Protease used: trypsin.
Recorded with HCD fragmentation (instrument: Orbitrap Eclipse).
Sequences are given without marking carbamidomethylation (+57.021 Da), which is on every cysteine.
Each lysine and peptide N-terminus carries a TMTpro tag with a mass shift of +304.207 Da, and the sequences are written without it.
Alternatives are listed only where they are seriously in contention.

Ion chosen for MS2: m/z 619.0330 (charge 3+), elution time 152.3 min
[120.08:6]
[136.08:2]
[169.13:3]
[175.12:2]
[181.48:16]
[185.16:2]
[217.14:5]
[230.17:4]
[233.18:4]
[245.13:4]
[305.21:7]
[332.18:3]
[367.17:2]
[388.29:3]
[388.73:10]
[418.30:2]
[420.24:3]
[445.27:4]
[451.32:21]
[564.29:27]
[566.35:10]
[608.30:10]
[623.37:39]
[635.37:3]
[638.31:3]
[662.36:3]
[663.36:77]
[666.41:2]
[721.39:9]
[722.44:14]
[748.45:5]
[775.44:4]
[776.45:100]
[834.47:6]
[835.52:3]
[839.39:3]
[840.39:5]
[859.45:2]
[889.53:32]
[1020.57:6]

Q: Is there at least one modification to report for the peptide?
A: Reportable modification: yes; deamidation on N11.

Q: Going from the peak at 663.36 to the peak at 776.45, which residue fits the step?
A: Here the gap is 113.09, a match for leucine or isoleucine (L/I) with its residue mass of 113.08.

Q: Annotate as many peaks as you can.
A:
m/z 451.32: y1+
m/z 566.35: y2+
m/z 623.37: y3+
m/z 722.44: y4+
m/z 835.52: y5+
m/z 564.29: b3+
m/z 663.36: b4+
m/z 776.45: b5+
m/z 889.53: b6+
m/z 1020.57: b7+
m/z 635.37: a4+
m/z 748.45: a5+
m/z 217.14: internal-IM-CO
m/z 245.13: internal-IM
m/z 305.21: whole tag

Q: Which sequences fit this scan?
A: GSDVIIMLVGN[+0.9840]K
ID confidence: firm, 99%
Other candidates: -

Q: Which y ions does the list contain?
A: y1, y2, y3, y4 and y5.

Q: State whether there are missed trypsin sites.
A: Zero missed sites.

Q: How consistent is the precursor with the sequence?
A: With a calculated m/z of 619.0333, the error comes to -0.5 ppm.

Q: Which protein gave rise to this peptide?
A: Ras-related protein Rab-6A (RAB6A, P20340, Homo sapiens), residues 116 to 127 (shared; other genes: 2).